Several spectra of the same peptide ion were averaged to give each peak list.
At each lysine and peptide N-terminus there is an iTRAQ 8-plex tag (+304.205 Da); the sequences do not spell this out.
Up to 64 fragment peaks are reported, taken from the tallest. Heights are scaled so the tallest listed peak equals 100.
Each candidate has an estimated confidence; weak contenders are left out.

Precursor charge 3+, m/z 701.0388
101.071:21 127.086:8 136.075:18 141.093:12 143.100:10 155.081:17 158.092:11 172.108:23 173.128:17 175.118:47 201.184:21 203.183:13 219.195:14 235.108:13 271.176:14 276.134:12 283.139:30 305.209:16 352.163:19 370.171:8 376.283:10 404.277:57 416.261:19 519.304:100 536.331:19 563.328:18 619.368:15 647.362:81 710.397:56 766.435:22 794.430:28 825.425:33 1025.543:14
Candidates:
* VDQFPGQSIDFFGALR (very strong, 99%)
Elemental formula: C90[13C]7H145N24[15N]O27
Calculated monoisotopic mass: 2100.0947 Da
Share of listed intensity explained: 80%
Bond coverage: 10 of 15
Protein's organism: Arabidopsis thaliana
Residues the ladder does not order: P5-Q7, S8-I9, G13-L15
Identified fragments: 519.304 b2 | 647.362 b3 | 404.277 b1 | 710.397 y6 | 175.118 y1 | 825.425 y7 | 283.139 int(PGQ) | 794.430 b4 | 766.435 a4 | 101.071 Q immonium | 352.163 int(FFG) | 416.261 y4 | 563.328 y5 | 155.081 int(PG) | 305.209 cleaved tag | 619.368 a3 | 271.176 y2-NH3 | 1025.543 y9 | 276.134 int(QF) | 158.092 y1-NH3 | 376.283 a1 | 370.171 int(PGQS) | 127.086 int(PG-CO)

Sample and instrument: The sample was obtained from Arabidopsis thaliana. How were the ions fragmented? By HCD.